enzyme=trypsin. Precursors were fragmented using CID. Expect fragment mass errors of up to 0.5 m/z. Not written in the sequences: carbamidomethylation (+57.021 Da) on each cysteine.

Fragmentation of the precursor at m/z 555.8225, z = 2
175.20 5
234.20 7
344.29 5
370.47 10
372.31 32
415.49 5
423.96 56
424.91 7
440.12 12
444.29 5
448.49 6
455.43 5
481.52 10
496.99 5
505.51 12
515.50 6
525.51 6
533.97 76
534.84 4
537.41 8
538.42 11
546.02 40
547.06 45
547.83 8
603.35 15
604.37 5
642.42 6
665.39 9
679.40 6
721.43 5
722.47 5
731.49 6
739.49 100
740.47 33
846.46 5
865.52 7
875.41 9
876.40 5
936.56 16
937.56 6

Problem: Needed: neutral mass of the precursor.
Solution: The neutral mass is 1109.630 Da, from (m/z − 1.00728) × 2.

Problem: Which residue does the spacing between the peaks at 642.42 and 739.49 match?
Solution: Observed 97.07, residue mass 97.05, matched to proline (P).

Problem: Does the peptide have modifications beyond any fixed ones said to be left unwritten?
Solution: No reportable modification.

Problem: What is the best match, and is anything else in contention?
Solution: TNRPPLSVAR, 0.99

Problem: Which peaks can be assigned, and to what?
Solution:
  175.20 y1
  344.29 a3
  370.47 y7++
  372.31 b3
  448.49 y8++
  505.51 y9++
  538.42 a5
  547.06 p-H2O++
  642.42 y6
  679.40 b6
  721.43 y7-H2O
  722.47 y7-NH3
  739.49 y7
  740.47 y7 13C
  865.52 b8
  936.56 b9
  937.56 b9 13C

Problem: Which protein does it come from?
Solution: Ribosomal protein L18 (rpl18, Q70MP0), residues 58 to 67 (shared; other genes: 3).

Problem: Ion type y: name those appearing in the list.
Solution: y1, y6, y7, y8 and y9.